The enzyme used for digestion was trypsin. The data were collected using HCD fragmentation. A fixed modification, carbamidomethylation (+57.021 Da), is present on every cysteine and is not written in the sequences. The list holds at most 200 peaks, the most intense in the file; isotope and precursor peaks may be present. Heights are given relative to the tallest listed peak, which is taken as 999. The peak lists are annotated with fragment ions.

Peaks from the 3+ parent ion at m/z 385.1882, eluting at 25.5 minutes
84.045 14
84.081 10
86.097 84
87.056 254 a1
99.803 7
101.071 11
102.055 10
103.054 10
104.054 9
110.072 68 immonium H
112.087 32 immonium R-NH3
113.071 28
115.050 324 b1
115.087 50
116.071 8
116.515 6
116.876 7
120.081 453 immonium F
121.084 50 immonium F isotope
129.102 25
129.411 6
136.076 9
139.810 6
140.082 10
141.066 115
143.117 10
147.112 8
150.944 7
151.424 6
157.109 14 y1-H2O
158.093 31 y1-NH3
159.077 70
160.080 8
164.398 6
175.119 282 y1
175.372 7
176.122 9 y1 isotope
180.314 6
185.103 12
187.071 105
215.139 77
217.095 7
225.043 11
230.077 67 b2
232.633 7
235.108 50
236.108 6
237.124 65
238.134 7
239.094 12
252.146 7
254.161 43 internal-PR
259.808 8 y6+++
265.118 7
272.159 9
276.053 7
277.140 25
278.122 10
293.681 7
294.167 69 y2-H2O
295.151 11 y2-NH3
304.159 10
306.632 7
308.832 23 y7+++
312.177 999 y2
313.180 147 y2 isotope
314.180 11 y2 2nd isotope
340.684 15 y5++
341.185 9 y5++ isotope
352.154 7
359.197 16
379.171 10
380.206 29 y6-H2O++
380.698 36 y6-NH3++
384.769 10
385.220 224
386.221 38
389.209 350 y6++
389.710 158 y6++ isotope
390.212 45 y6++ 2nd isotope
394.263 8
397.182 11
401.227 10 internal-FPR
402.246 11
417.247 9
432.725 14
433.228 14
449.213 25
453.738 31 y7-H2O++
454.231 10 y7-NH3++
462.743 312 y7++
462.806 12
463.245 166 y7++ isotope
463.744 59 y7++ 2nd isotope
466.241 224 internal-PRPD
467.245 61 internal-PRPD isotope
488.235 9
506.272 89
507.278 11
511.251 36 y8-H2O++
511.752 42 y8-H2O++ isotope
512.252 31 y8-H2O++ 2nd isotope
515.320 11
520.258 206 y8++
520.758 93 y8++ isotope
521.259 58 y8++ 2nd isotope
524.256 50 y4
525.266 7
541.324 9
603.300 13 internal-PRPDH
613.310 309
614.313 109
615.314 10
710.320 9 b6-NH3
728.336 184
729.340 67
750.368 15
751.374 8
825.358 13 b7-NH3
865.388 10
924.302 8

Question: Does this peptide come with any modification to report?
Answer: Yes. Modification entry: carbamylation on the N-terminus.

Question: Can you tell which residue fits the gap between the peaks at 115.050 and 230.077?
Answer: The separation is 115.027, consistent with aspartate (D) at residue mass 115.027.

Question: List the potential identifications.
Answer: [+43.0058]-ADFPRPDHR (0.99)